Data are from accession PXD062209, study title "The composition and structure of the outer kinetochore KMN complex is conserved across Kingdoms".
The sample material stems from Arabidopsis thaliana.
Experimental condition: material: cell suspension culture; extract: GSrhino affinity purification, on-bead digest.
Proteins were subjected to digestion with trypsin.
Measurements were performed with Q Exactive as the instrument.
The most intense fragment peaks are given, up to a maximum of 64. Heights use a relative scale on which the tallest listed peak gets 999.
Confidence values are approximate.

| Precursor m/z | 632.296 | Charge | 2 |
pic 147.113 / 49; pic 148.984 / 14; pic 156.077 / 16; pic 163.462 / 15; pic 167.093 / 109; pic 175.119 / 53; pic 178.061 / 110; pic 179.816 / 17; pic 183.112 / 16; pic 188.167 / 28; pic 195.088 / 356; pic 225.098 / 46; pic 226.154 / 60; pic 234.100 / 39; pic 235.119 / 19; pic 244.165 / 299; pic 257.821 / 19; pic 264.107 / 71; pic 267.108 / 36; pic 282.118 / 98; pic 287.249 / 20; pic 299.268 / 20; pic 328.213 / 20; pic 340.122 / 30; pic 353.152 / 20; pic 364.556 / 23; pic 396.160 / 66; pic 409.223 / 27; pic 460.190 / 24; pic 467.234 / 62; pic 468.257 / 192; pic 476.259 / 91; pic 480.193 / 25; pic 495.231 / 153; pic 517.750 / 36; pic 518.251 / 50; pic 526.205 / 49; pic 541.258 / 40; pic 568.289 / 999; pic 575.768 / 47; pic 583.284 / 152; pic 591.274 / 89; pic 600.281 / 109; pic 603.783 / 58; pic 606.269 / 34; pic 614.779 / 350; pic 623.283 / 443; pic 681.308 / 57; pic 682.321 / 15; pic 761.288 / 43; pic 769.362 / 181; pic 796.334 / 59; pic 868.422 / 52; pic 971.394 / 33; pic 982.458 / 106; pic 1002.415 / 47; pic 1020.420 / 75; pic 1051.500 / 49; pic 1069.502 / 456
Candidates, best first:
#1 GHSNVWN(deam)SHPK - near certain, 99%
Monoisotopic mass: 1262.5792 Da
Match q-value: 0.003
Precursor neutral mass: 1262.577 Da
Matched peaks: y9 (1069.502) | p-18^2 (623.283) | b2 (195.088) | y2 (244.165) | y4 (468.257) | y6 (769.362) | b5 (495.231) | y5 (583.284) | a2 (167.093) | y8 (982.458) | b3 (282.118) | b9 (1020.420) | b3-18 (264.107) | b4 (396.160) | a5 (467.234) | y2-18 (226.154) | b7 (796.334) | y10^2 (603.783) | b6 (681.308) | y7 (868.422) | y1 (147.113) | y9-18 (1051.500) | int(WN(deam)SH) (526.205) | b9-18 (1002.415) | int(HS) (225.098) | int(N(deam)SH) (340.122) | int(HP) (235.119)